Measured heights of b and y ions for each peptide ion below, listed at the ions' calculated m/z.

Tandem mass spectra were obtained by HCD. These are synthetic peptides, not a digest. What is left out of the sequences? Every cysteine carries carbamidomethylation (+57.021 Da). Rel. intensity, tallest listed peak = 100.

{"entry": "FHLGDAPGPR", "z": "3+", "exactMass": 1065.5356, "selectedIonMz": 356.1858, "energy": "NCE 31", "masses": [669.331, 641.304, 570.267, 497.283, 455.240, 426.246, 398.219, 329.193, 321.156, 285.135, 272.172, 213.627, 175.119, 136.589], "heights": [1, 44, 42, 7, 8, 100, 10, 76, 4, 48, 35, 44, 46, 1], "ion": ["y(7)", "b(6)", "b(5)", "y(5)", "b(4)", "y(4)", "b(3)", "y(3)", "b(6)²⁺", "b(2)", "y(2)", "y(4)²⁺", "y(1)", "y(2)²⁺"]}

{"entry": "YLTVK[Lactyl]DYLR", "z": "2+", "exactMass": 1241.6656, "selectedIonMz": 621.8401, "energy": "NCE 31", "masses": [1079.609, 966.525, 865.478, 792.414, 766.409, 566.293, 540.308, 483.766, 478.242, 451.266, 433.243, 383.708, 378.202, 288.203, 277.155, 175.119], "heights": [10, 100, 32, 1, 60, 28, 1, 2, 2, 24, 6, 4, 11, 9, 38, 28], "ion": ["y(8)", "y(7)", "y(6)", "b(6)", "y(5)", "y(4)", "y(8)²⁺", "y(7)²⁺", "b(7)²⁺", "y(3)", "y(6)²⁺", "y(5)²⁺", "b(3)", "y(2)", "b(2)", "y(1)"]}

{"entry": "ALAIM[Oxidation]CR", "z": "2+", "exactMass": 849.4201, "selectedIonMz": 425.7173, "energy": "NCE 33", "masses": [482.185, 256.166, 185.128, 175.119], "heights": [6, 19, 100, 37], "ion": ["y(3)", "b(3)", "b(2)", "y(1)"]}

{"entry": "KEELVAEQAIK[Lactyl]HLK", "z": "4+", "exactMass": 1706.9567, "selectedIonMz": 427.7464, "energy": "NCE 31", "masses": [1109.631, 909.552, 799.420, 781.493, 710.456, 670.377, 604.854, 599.340, 597.372, 555.319, 527.294, 521.291, 519.801, 500.271, 464.243, 455.279, 397.256, 391.250, 387.187, 355.732, 346.870, 335.692, 260.197, 258.145, 250.639, 194.097, 147.113], "heights": [1, 11, 2, 30, 30, 13, 9, 34, 42, 84, 1, 1, 12, 100, 16, 19, 29, 41, 23, 2, 1, 1, 17, 42, 1, 2, 54], "ion": ["y(9)", "y(7)", "b(7)", "y(6)", "y(5)", "b(6)", "y(10)²⁺", "b(5)", "y(4)", "y(9)²⁺", "y(13)³⁺", "b(13)³⁺", "y(8)²⁺", "b(4)", "b(8)²⁺", "y(7)²⁺", "y(3)", "y(6)²⁺", "b(3)", "y(5)²⁺", "y(8)³⁺", "b(6)²⁺", "y(2)", "b(2)", "b(4)²⁺", "b(3)²⁺", "y(1)"]}

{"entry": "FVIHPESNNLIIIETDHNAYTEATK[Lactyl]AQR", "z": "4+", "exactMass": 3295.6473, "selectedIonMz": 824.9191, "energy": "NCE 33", "masses": [1576.735, 1490.837, 1461.708, 1377.753, 1324.649, 1276.127, 1264.668, 1211.605, 1210.606, 1161.082, 1151.584, 1139.569, 1079.550, 1073.542, 1044.031, 1041.519, 1038.500, 1017.511, 1017.000, 976.506, 960.458, 924.457, 903.916, 875.458, 839.395, 810.414, 788.871, 746.416, 731.358, 723.382, 675.378, 658.342, 632.838, 576.296, 574.331, 519.754, 497.287, 374.215, 373.711, 338.193, 326.173, 303.178, 287.669, 247.144, 175.119], "heights": [4, 5, 7, 9, 24, 4, 32, 17, 18, 11, 72, 27, 17, 22, 14, 4, 100, 68, 49, 55, 38, 25, 13, 33, 13, 3, 3, 52, 14, 7, 57, 3, 8, 25, 31, 40, 30, 41, 5, 5, 4, 15, 4, 10, 33], "ion": ["y(13)", "b(13)", "y(12)", "b(12)", "y(11)", "b(22)²⁺", "b(11)", "b(21)²⁺", "y(10)", "b(20)²⁺", "b(10)", "y(9)", "b(19)²⁺", "y(18)²⁺", "b(18)²⁺", "b(27)³⁺", "b(9)", "y(26)³⁺", "y(17)²⁺", "y(8)", "y(16)²⁺", "b(8)", "y(15)²⁺", "y(7)", "y(14)²⁺", "b(7)", "y(13)²⁺", "y(6)", "y(12)²⁺", "b(6)", "y(5)", "b(17)³⁺", "b(11)²⁺", "b(10)²⁺", "y(4)", "b(9)²⁺", "b(4)", "y(3)", "y(6)²⁺", "y(5)²⁺", "y(8)³⁺", "y(2)", "y(4)²⁺", "b(2)", "y(1)"]}

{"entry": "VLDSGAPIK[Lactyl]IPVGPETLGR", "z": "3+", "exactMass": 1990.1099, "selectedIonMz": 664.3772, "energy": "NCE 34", "masses": [1448.847, 1238.710, 1066.614, 1038.594, 953.530, 925.510, 828.457, 753.414, 729.389, 672.367, 640.330, 575.315, 543.277, 519.801, 477.269, 472.240, 463.259, 446.272, 415.219, 365.198, 345.224, 336.687, 328.187, 288.161, 232.140, 213.160, 175.119], "heights": [1, 3, 1, 11, 6, 100, 11, 7, 47, 14, 3, 3, 12, 1, 1, 1, 11, 8, 1, 1, 2, 2, 3, 1, 2, 8, 7], "ion": ["y(13)", "y(11)", "b(10)", "y(10)", "b(9)", "y(9)", "y(8)", "b(8)", "y(7)", "y(6)", "b(7)", "y(5)", "b(6)", "y(10)²⁺", "b(9)²⁺", "b(5)", "y(9)²⁺", "y(4)", "b(4)", "y(7)²⁺", "y(3)", "y(6)²⁺", "b(3)", "y(5)²⁺", "y(2)", "b(2)", "y(1)"]}

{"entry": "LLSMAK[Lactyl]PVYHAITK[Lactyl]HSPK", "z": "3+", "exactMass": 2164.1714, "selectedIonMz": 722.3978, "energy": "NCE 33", "masses": [1449.785, 1253.664, 1090.600, 970.009, 961.514, 953.541, 926.493, 882.504, 860.973, 825.454, 769.420, 725.396, 716.401, 676.870, 668.373, 642.344, 627.336, 545.804, 468.257, 331.198, 314.207, 244.166, 227.175, 147.113], "heights": [64, 18, 25, 61, 9, 20, 10, 14, 19, 31, 15, 100, 15, 5, 5, 7, 4, 7, 6, 13, 28, 28, 38, 16], "ion": ["y(12)", "y(10)", "y(9)", "y(16)²⁺", "b(16)²⁺", "y(8)", "y(15)²⁺", "y(7)", "y(14)²⁺", "y(13)²⁺", "y(6)", "y(12)²⁺", "b(6)", "y(11)²⁺", "y(5)", "b(11)²⁺", "y(10)²⁺", "y(9)²⁺", "y(4)", "y(3)", "b(3)", "y(2)", "b(2)", "y(1)"]}

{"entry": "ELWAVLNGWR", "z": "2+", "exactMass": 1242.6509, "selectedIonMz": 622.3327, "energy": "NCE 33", "masses": [1114.616, 1001.532, 815.452, 744.415, 712.403, 645.347, 599.319, 532.263, 500.250, 429.213, 418.220, 361.198, 243.134, 175.119], "heights": [1, 56, 100, 84, 1, 91, 2, 36, 14, 13, 15, 4, 14, 12], "ion": ["y(9)", "y(8)", "y(7)", "y(6)", "b(6)", "y(5)", "b(5)", "y(4)", "b(4)", "b(3)", "y(3)", "y(2)", "b(2)", "y(1)"]}